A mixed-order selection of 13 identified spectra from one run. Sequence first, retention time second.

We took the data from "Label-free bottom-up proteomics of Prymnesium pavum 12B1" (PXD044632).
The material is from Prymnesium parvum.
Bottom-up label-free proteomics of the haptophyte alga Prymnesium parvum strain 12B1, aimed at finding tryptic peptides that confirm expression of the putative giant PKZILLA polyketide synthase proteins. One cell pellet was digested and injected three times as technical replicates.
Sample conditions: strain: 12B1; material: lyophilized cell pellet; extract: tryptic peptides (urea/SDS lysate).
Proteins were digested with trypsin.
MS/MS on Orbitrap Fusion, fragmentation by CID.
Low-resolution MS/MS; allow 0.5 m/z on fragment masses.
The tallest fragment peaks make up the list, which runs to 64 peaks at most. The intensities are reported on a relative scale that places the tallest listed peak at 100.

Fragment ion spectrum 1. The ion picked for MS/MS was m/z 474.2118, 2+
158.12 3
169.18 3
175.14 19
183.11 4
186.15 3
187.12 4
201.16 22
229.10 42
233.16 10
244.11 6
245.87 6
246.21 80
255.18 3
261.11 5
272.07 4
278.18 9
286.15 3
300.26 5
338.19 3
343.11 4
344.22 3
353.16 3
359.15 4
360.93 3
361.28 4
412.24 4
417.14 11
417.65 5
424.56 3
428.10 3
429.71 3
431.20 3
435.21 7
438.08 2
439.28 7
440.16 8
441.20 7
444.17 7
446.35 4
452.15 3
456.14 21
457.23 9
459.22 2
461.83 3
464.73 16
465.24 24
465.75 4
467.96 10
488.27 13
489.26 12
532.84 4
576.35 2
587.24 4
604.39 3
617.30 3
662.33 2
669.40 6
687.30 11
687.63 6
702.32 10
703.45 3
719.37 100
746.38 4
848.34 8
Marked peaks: {"158.12": "y1-NH3", "175.14": "y1", "201.16": "a2", "229.10": "b2", "246.21": "y2", "286.15": "b3", "361.28": "y3", "459.22": "y4-NH3", "465.24": "precursor-H2O++", "587.24": "b5", "662.33": "y5", "702.32": "b6", "703.45": "b6 isotope", "719.37": "y6", "848.34": "y7"}
Proposed peptide: VEGWDDAR
Probability correct: 0.99
RT (min): 40.2

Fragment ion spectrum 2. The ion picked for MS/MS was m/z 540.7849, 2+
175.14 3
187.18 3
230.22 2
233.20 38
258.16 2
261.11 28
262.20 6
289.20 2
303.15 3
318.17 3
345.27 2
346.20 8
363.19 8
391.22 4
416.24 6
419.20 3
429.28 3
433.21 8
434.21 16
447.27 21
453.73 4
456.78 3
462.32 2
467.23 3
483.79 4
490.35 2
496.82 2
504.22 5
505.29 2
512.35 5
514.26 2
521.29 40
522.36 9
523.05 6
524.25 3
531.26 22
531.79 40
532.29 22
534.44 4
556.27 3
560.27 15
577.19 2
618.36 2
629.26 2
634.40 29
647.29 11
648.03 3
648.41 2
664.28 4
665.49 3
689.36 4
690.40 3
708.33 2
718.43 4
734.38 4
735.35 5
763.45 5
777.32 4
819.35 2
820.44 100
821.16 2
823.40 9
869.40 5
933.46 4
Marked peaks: {"175.14": "y1", "233.20": "a2", "261.11": "b2 or y5++", "262.20": "y2", "318.17": "b3", "346.20": "y3-NH3", "363.19": "y3", "416.24": "y4-H2O", "419.20": "a4", "429.28": "b4-H2O", "434.21": "y4", "447.27": "b4", "467.23": "y9++", "504.22": "y5-NH3", "505.29": "y5-NH3 isotope", "521.29": "y5", "522.36": "y5 isotope", "531.79": "precursor-H2O++", "560.27": "b5", "629.26": "b6-H2O", "634.40": "y6", "647.29": "b6", "718.43": "b7", "763.45": "y7", "819.35": "b8", "820.44": "y8", "933.46": "y9"}
Proposed peptide: FLGELSATSR
Probability correct: 0.99
RT (min): 62.3

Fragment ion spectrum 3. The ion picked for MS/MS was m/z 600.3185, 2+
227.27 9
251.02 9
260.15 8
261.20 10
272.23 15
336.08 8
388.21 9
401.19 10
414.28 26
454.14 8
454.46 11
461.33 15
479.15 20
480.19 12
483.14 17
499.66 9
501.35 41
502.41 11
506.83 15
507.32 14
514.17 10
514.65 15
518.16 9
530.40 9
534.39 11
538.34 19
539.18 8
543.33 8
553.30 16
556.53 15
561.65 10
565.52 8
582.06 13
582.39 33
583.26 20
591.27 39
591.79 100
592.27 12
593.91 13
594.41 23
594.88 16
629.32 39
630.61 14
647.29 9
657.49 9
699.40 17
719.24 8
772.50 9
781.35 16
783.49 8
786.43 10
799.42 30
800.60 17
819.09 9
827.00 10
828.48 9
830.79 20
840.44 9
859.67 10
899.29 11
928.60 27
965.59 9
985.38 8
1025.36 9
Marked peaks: {"272.23": "b3", "401.19": "b4", "414.28": "y4", "501.35": "y5", "502.41": "y5 isotope", "553.30": "b6-H2O", "591.27": "precursor-H2O++", "629.32": "y6", "699.40": "b7", "786.43": "b8", "799.42": "y8", "800.60": "y8 isotope", "928.60": "y9"}
Proposed peptide: TAVEGLQSPAAR
Probability correct: 0.99
RT (min): 42.3

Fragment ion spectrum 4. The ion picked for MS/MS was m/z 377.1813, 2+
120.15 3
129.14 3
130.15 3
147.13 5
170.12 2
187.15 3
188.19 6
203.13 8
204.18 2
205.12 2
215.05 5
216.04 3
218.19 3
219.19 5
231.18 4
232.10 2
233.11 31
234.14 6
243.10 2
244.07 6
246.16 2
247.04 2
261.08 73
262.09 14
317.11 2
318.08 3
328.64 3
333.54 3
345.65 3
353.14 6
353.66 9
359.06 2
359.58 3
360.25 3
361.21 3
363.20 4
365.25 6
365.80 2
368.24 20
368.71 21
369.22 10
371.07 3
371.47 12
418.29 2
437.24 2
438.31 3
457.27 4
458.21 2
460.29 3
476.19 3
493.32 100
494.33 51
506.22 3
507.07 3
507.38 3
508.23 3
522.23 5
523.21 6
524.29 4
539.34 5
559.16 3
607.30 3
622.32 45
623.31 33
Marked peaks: {"120.15": "imm. F", "129.14": "y1-H2O", "147.13": "y1", "218.19": "y2", "233.11": "a2", "243.10": "b2-H2O", "261.08": "b2", "318.08": "b3", "365.25": "y3", "368.24": "precursor-H2O++", "493.32": "y5", "607.30": "b6", "622.32": "y6"}
Proposed peptide: MEGAFAK
Probability correct: 0.98
RT (min): 23.9

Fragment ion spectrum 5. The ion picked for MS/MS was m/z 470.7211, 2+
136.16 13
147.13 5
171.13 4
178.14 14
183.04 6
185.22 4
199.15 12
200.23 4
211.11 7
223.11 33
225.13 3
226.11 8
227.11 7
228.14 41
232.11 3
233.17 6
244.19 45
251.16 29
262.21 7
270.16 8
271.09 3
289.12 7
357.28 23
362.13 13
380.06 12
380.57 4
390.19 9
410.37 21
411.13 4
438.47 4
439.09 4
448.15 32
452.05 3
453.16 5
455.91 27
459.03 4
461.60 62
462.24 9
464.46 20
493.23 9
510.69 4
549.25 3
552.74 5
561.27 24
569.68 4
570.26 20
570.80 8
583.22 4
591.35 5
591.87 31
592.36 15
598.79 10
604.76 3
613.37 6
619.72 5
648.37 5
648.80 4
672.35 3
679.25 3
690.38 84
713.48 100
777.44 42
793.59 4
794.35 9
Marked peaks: {"147.13": "y1", "223.11": "a2", "233.17": "b2-H2O", "251.16": "b2", "262.21": "y2", "362.13": "b3-H2O", "380.06": "b3", "448.15": "y3", "461.60": "precursor-H2O++", "493.23": "b4", "561.27": "y4", "672.35": "y5-H2O", "679.25": "b5", "690.38": "y5", "777.44": "y6", "794.35": "b6"}
Proposed peptide: YSEIWDK
Probability correct: 0.99
RT (min): 56.7

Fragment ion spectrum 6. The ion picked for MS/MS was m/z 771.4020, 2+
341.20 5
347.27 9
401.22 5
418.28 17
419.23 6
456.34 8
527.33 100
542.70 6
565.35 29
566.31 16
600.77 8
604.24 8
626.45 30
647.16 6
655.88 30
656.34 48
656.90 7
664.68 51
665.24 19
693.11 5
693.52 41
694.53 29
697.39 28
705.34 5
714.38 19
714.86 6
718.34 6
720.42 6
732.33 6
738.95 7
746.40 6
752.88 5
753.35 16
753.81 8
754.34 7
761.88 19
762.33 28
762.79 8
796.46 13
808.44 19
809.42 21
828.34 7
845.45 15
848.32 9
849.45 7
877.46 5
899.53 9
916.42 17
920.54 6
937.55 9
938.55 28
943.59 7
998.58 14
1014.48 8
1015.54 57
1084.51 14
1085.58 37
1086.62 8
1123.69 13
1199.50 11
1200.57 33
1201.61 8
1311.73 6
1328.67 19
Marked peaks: {"527.33": "y5", "626.45": "y6", "697.39": "y7", "718.34": "a7", "746.40": "b7", "762.33": "precursor-H2O++", "796.46": "y8", "828.34": "b8-NH3", "845.45": "b8", "899.53": "b9-NH3", "916.42": "b9", "943.59": "y9", "998.58": "b10-NH3", "1014.48": "y10", "1015.54": "b10", "1199.50": "b12"}
Proposed peptide: AVDNQAFVAVPSPAR
Probability correct: 0.99
RT (min): 70.4

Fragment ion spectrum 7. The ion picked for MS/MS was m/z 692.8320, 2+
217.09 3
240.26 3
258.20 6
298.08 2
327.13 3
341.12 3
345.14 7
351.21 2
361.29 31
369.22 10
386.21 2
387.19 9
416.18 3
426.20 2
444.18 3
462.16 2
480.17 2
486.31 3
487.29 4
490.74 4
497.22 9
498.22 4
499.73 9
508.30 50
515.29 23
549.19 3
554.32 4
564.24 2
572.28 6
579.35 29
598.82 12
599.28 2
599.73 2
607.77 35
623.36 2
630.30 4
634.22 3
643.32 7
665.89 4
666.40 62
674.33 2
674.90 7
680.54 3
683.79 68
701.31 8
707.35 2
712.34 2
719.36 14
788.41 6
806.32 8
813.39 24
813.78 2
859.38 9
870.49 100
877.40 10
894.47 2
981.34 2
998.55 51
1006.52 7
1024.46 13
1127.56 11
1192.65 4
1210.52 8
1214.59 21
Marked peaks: {"240.26": "b3-H2O", "258.20": "b3", "361.29": "y2", "369.22": "b4-H2O", "387.19": "b4", "487.29": "a5", "497.22": "b5-H2O", "499.73": "y8++", "508.30": "y3", "515.29": "b5", "554.32": "b6-H2O", "572.28": "b6", "579.35": "y4", "598.82": "y10-H2O++", "607.77": "y10++", "643.32": "y11++", "666.40": "y5", "683.79": "precursor-H2O++", "701.31": "b7-H2O", "719.36": "b7", "788.41": "b8-H2O", "806.32": "b8", "813.39": "y6", "859.38": "b9-H2O", "870.49": "y7", "877.40": "b9", "998.55": "y8", "1006.52": "b10-H2O", "1024.46": "b10", "1127.56": "y9", "1192.65": "b11-H2O", "1210.52": "b11", "1214.59": "y10"}
Proposed peptide: VASEQGFSAFWR
Probability correct: 0.99
RT (min): 92.7

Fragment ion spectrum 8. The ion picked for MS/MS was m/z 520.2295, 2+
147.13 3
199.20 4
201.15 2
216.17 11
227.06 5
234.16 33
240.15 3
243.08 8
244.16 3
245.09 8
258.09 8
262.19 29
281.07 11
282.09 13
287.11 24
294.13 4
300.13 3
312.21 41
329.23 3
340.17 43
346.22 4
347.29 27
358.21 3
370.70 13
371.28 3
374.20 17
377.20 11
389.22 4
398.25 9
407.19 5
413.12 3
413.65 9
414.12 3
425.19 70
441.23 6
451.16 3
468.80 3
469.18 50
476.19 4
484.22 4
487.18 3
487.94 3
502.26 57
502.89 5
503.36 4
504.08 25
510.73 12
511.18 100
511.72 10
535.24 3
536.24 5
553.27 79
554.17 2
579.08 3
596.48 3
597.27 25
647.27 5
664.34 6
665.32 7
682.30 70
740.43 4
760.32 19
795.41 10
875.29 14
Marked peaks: {"147.13": "y1", "227.06": "b2-H2O", "262.19": "y2", "340.17": "b3-H2O", "358.21": "b3", "398.25": "y6++", "407.19": "y3-H2O", "425.19": "y3", "469.18": "b4-H2O", "487.18": "b4", "511.18": "precursor-H2O++", "535.24": "y4-H2O", "536.24": "y4-NH3", "553.27": "y4", "554.17": "y4 isotope", "597.27": "b5-H2O", "664.34": "y5-H2O", "665.32": "y5-NH3", "682.30": "y5", "760.32": "b6-H2O", "795.41": "y6", "875.29": "b7-H2O"}
Proposed peptide: EDIEQYDK
Probability correct: 0.99
RT (min): 34.6

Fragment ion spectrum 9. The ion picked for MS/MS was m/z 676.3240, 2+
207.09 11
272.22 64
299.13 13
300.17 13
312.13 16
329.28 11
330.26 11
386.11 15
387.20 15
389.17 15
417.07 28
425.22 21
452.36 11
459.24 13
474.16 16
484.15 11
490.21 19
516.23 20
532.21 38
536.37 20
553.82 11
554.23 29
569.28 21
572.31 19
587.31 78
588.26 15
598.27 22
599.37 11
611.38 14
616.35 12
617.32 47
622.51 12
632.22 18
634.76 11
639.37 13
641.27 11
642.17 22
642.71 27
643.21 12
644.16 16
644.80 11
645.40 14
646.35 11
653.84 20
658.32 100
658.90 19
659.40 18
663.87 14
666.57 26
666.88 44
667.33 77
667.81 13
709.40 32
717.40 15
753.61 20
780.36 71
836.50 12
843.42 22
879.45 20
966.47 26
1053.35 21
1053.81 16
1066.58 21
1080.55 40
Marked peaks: {"272.22": "y2", "299.13": "b4", "386.11": "b5", "387.20": "y3", "516.23": "y4", "572.31": "b7", "598.27": "y11++", "617.32": "y5", "667.33": "precursor-H2O++", "717.40": "b8-H2O", "780.36": "y6", "836.50": "b9", "879.45": "y7", "966.47": "y8", "1080.55": "b11"}
Proposed peptide: GVAASSVYTEDPR
Probability correct: 0.99
RT (min): 45.6

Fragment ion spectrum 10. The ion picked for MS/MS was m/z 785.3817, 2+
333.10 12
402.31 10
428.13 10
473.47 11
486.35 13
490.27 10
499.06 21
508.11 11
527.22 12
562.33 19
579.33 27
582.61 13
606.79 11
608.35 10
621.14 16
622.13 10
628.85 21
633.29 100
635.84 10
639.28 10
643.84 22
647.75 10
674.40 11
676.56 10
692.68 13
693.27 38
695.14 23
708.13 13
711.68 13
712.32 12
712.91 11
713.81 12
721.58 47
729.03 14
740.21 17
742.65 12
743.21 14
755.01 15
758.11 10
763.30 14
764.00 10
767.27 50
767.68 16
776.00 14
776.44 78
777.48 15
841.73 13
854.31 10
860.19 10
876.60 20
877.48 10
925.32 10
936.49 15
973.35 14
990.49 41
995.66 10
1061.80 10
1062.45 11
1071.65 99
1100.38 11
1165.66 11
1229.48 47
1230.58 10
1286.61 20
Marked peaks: {"333.10": "y3", "499.06": "b5", "527.22": "y5", "628.85": "y12++", "674.40": "y6", "695.14": "b7", "743.21": "y7-H2O", "776.44": "precursor-H2O++", "1071.65": "y10", "1100.38": "b11"}
Proposed peptide: TPDGKPVNSFGHGEK
Probability correct: 0.99
RT (min): 19.4

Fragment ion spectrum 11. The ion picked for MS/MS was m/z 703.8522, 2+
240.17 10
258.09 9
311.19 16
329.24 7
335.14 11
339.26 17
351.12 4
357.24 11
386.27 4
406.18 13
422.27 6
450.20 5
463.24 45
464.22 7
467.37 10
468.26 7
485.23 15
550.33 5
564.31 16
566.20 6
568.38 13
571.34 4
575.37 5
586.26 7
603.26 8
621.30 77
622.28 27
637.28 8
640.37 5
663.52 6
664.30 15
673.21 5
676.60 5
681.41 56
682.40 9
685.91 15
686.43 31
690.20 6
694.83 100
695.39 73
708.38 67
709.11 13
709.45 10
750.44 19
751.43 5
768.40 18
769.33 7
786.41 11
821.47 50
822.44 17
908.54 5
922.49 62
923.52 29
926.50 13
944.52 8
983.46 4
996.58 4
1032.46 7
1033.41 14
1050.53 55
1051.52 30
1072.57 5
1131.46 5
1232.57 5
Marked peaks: {"240.17": "b3-H2O", "258.09": "b3", "329.24": "a4", "335.14": "y2", "339.26": "b4-H2O", "357.24": "b4", "406.18": "y3", "463.24": "y4", "464.22": "y4 isotope", "467.37": "b5-H2O", "485.23": "b5", "564.31": "y5", "568.38": "b6-H2O", "575.37": "y11++", "586.26": "b6", "603.26": "y6-H2O", "621.30": "y6", "622.28": "y6 isotope", "681.41": "b7-H2O", "694.83": "precursor-H2O++", "708.38": "y7", "768.40": "b8-H2O", "769.33": "b8-H2O isotope", "786.41": "b8", "821.47": "y8", "822.44": "y8 isotope", "922.49": "y9", "923.52": "y9 isotope", "926.50": "b10-H2O", "944.52": "b10", "983.46": "b11-H2O", "1032.46": "y10-H2O", "1033.41": "y10-NH3", "1050.53": "y10", "1051.52": "y10 isotope", "1072.57": "b12"}
Proposed peptide: VGTVQTLSGTGAC(cam)R
Probability correct: 0.99
RT (min): 41.8

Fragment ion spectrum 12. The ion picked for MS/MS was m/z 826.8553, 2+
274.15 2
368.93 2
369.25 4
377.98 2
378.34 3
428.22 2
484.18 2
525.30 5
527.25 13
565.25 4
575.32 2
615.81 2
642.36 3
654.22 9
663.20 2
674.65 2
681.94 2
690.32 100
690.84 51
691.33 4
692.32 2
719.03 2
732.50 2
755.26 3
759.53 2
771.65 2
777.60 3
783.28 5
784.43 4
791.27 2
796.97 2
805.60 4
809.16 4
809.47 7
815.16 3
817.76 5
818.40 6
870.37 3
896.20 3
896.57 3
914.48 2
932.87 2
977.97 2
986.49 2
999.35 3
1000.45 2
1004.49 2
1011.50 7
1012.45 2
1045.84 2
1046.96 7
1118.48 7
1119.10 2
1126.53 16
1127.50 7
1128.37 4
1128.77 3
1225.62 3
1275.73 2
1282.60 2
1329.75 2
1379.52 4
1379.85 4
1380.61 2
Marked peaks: {"378.34": "y3", "525.30": "y4", "527.25": "b6", "642.36": "b7", "654.22": "y5", "690.32": "y12++", "783.28": "y6", "870.37": "b9", "896.57": "y7", "999.35": "b10", "1000.45": "b10 isotope", "1011.50": "y8", "1012.45": "y8 isotope", "1126.53": "y9", "1127.50": "y9 isotope", "1225.62": "y10", "1379.52": "y12"}
Proposed peptide: SGEPGVDDLEEFC(cam)AK
Probability correct: 0.99
RT (min): 84.0

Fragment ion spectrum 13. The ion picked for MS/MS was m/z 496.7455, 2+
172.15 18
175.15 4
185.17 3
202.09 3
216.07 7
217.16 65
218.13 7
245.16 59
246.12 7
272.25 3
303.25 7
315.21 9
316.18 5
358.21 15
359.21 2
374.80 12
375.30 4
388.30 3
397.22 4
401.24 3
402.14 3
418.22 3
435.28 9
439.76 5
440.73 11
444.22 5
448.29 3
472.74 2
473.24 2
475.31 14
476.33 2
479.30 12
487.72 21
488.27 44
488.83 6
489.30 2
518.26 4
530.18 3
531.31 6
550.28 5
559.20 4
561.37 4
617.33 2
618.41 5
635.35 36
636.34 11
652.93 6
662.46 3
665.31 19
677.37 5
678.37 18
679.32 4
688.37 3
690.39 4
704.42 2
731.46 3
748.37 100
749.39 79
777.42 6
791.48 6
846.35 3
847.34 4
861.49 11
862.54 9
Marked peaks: {"217.16": "a2", "245.16": "b2", "303.25": "y3", "358.21": "b3", "359.21": "b3 isotope", "374.80": "y7++", "401.24": "y4-NH3", "418.22": "y4", "475.31": "y5", "476.33": "y5 isotope", "487.72": "precursor-H2O++", "518.26": "b4", "617.33": "y6-H2O", "635.35": "y6", "636.34": "y6 isotope", "690.39": "b6", "731.46": "y7-NH3", "748.37": "y7", "846.35": "b8", "861.49": "y8"}
Proposed peptide: MLLC(cam)GDGVK
Probability correct: 0.99
RT (min): 52.4